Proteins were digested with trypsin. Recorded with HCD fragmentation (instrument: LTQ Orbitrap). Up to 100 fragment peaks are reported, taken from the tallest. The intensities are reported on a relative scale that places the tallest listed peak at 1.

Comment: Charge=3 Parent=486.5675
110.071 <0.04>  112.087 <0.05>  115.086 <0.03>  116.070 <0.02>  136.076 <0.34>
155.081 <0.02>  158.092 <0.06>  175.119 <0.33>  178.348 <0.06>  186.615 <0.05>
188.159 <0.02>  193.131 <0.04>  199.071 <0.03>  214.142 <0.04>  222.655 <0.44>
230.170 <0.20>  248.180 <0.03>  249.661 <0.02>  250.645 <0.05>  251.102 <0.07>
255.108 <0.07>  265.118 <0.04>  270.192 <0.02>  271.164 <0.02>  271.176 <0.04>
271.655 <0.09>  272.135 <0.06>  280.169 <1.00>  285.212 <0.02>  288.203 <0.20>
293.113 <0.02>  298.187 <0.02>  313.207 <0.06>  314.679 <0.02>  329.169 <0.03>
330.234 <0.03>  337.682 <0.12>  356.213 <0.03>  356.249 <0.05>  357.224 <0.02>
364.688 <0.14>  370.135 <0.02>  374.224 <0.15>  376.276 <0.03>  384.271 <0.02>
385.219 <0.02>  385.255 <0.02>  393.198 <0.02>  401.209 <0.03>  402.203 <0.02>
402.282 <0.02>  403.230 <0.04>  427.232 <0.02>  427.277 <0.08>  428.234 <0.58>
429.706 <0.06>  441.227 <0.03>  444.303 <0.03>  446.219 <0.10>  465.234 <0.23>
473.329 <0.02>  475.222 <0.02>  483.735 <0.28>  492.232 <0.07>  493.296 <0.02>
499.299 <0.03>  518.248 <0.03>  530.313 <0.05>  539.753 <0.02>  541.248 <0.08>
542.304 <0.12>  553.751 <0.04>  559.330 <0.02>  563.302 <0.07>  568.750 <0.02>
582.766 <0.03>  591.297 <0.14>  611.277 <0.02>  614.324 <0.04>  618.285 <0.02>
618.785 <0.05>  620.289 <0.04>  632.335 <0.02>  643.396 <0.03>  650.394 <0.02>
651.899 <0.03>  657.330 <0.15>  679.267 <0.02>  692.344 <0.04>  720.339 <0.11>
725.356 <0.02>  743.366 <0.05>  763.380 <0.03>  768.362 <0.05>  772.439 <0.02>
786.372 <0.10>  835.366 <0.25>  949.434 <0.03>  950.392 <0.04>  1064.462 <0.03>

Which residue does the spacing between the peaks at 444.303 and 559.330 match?
It works out to 115.027, which fits aspartate (D) (residue mass 115.027).

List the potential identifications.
{"(+229.16)-M(+15.99)DYEDDRLR": "secure"}

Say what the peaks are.
immonium R-NH3 = 112.087, immonium Y = 136.076, y1-NH3 = 158.092, y1 = 175.119, y3-NH3^2 = 214.142, y3^2 = 222.655, cleaved tag = 230.170, internal YE-CO = 265.118, y2-H2O = 270.192, y4-H2O^2 = 271.164, y2-NH3 = 271.176, y4-NH3^2 = 271.655, internal DR = 272.135, y4^2 = 280.169, y2 = 288.203, internal YE = 293.113, y5-NH3^2 = 329.169, y5^2 = 337.682, internal DRL = 385.219, y6-H2O^2 = 393.198, y6^2 = 402.203, y3-NH3 = 427.277, b2-CH4SO = 428.234, y3 = 444.303, parent-CH4SO^3 = 465.234, y7-NH3^2 = 475.222, y7^2 = 483.735, b2 = 492.232, y8^2 = 541.248, y4-NH3 = 542.304, y4 = 559.330, b3-CH4SO = 591.297, y5-NH3 = 657.330, b4-CH4SO = 720.339, y6-NH3 = 786.372, b5-CH4SO = 835.366, y7-NH3 = 949.434, b6-CH4SO = 950.392, y8-NH3 = 1064.462

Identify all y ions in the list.
y1, y2, y3, y4, y5, y6, y7 and y8.

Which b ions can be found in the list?
b2.

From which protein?
Matrin-3 (MATR3, P43243, Homo sapiens), residues 217 to 225 (shared; other genes: 2).